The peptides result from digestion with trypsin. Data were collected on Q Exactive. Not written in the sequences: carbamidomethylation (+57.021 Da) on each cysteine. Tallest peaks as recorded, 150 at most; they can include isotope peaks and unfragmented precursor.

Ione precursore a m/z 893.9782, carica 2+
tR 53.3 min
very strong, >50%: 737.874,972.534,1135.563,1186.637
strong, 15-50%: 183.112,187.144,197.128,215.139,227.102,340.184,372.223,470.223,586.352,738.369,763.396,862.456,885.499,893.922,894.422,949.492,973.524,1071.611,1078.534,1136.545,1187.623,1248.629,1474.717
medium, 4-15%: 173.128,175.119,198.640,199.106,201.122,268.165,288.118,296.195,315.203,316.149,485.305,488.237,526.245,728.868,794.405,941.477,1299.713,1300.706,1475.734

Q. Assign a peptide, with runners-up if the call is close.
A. LTADSIDVSAEVTLGPAK
Certainty: 0.99
Runners-up: none found

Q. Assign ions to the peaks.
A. 972.53 [y10]; 1186.64 [y12]; 372.22 [y4]; 586.35 [y6]; 197.13 [b2-H2O]; 885.50 [y9]; 1071.61 [y11]; 215.14 [b2]; 187.14 [a2]; 470.22 [b5-H2O]; 315.20 [y3]; 268.17 [b3-H2O]; 288.12 [internal TAD]; 488.24 [b5]; 1299.71 [y13]; 1300.71 [y13 isotope]; 201.12 [y2-NH3]; 485.31 [y5]; 316.15 [internal DSI]

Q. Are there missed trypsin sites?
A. No missed cleavages.

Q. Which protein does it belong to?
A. Osmotically inducible protein OsmC (RAM_14980, A0A9R0U868), residues 73 to 90.